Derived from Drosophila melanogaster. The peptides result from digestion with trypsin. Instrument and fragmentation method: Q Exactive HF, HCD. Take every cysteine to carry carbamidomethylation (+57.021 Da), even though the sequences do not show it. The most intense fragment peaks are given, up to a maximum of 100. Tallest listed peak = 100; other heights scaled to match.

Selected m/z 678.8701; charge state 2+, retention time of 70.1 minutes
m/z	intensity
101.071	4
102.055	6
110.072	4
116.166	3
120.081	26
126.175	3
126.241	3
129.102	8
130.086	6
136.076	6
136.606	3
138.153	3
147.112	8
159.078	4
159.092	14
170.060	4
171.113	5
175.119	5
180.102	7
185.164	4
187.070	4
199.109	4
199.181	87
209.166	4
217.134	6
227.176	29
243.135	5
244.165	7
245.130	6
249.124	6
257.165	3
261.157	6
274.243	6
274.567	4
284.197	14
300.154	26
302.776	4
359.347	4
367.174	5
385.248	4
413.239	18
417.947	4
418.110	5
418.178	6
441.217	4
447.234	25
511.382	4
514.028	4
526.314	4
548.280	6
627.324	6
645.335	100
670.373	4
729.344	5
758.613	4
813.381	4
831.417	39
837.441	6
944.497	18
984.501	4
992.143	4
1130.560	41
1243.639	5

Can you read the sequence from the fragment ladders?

From precursor m/z 678.8701 and charge 2+, the neutral mass comes to 1355.726 Da.

Stepping through the y ions from the C-terminus, beginning from water plus a proton (19.018):
y1 147.112: +128.094 = K
y 261.157: +114.045 = maybe N, or G + G
y 447.234: +186.077 = W
y 548.280: +101.046 = T
y 645.335: +97.055 = P
y 831.417: +186.082 = W
y 944.497: +113.080 = L/I
y 1130.560: +186.063 = a gap that may be W, or A + D, or E + G (this step gives no order)
y 1243.639: +113.079 = L/I
Difference between MH+ and the last y ion: 113.09 = L/I

The b series goes from the N-terminus, and its starting value is a proton (1.007):
b2 227.176: +226.169 = maybe L/I + L/I
b3 284.197: +57.021 = G
b4 413.239: +129.042 = E

Putting the steps together: LLGELWPTW(114.045 Da)K. This is not a full sequence. Any L could be I.

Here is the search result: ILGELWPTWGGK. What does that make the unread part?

114.045 = GG (calculated 114.043)
Its calculated mass is 1355.724 Da, and the precursor gives 1355.726.

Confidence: 0.99
Labelled peaks: 147.112 is y1+ | 261.157 is y3+ | 447.234 is y4+ | 548.280 is y5+ | 645.335 is y6+ | 831.417 is y7+ | 944.497 is y8+ | 1130.560 is y10+ | 1243.639 is y11+ | 227.176 is b2+ | 284.197 is b3+ | 413.239 is b4+ | 129.102 is y1-H2O+ | 130.086 is y1-NH3+ | 627.324 is y6-H2O+ | 209.166 is b2-H2O+ | 199.181 is a2+ | 171.113 is int LG | 187.070 is int GE | 199.109 is int PT | 243.135 is int EL | 300.154 is int LGE | 102.055 is immonium E | 159.092 is immonium W